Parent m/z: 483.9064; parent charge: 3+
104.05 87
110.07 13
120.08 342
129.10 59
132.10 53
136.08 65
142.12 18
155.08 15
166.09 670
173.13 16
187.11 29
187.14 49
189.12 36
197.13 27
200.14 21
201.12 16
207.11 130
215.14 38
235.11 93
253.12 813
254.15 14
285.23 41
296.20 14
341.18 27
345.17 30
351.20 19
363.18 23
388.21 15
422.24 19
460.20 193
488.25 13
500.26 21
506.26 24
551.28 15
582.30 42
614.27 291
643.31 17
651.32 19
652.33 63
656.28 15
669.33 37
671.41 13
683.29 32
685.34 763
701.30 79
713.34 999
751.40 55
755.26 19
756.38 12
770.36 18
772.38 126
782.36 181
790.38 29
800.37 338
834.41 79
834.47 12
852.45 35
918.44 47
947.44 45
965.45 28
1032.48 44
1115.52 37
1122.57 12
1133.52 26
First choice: WRHYFQNTQGL
ID confidence: 0.90
Mass error: +1.7 ppm | Intensity explained: 11% | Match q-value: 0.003 | Measured neutral mass: 1448.697 Da | Order not shown by the fragments: W1-Y4
Matched peaks: 110.07: H immonium; 120.08: F immonium; 132.10: y1; 136.08: Y immonium; 189.12: y2; 643.31: b4; 790.38: b5; 918.44: b6; 1032.48: b7; 1115.52: b8-H2O; 1133.52: b8

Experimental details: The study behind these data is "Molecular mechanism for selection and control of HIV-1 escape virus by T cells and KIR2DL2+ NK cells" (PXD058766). Species listed for the study: Homo sapiens and Human immunodeficiency virus 1. Recorded for this sample: strain: CD4.221-C*12:02; material: B lymphoblastoid cells; treatment: HIV-1 NL4-3 PolV472A infection; genotype: virus Pol V472A mutant; time: 3 days post infection; extract: HLA class I peptides (W6/32 immunoprecipitation); fraction: odd fraction pool. Keep in mind that nobody digested this sample with a protease before measuring it. The measurements were made on Q Exactive HF.